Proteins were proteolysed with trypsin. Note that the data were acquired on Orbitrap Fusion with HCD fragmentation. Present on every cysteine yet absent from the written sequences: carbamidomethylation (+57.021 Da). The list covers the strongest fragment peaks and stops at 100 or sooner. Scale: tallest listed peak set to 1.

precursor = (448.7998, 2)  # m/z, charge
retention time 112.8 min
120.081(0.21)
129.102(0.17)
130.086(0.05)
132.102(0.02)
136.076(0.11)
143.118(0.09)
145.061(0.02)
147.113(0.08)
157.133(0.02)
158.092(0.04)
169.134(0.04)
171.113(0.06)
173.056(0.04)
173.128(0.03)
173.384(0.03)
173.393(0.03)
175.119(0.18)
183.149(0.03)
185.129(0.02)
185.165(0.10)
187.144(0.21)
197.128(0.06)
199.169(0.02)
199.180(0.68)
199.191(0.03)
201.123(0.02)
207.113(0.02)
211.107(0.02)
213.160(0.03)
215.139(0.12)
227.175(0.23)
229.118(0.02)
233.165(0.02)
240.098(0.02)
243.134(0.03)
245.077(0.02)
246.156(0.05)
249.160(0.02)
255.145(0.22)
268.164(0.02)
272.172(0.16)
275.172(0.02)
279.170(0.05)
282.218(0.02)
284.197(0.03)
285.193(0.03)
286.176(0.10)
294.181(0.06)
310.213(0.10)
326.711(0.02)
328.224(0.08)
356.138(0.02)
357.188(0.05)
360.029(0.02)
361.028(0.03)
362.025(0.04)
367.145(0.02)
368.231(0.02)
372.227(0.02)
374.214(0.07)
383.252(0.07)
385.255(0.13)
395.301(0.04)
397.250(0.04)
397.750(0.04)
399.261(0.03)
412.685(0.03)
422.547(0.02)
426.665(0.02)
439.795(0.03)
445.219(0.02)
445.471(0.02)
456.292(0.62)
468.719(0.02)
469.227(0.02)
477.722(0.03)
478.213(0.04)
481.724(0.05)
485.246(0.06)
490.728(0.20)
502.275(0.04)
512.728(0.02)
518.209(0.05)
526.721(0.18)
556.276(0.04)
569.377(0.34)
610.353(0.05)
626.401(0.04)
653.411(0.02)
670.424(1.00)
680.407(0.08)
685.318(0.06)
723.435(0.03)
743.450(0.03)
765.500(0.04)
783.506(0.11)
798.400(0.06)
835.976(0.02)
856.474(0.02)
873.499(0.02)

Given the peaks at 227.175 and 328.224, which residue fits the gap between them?
Subtraction gives 101.049, which matches the residue mass of threonine (T) (101.048).

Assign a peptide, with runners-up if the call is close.
1) LLTLALPR | very strong

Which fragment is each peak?
157.13 int. LA-CO, 158.09 y1-NH3, 175.12 y1, 185.13 int. LA, 187.14 int. LT-CO, 197.13 int. LT-H2O, 199.18 a2, 215.14 int. LT, 227.18 b2, 255.15 y2-NH3, 268.16 int. TLA-H2O, 272.17 y2, 285.19 y5^2, 286.18 int. TLA, 310.21 b3-H2O, 326.71 y6-H2O^2, 328.22 b3, 368.23 y3-NH3, 383.25 y7-H2O^2, 385.26 y3, 399.26 int. LTLA, 439.80 prec-H2O^2, 456.29 y4, 569.38 y5, 670.42 y6, 765.50 y7-H2O, 783.51 y7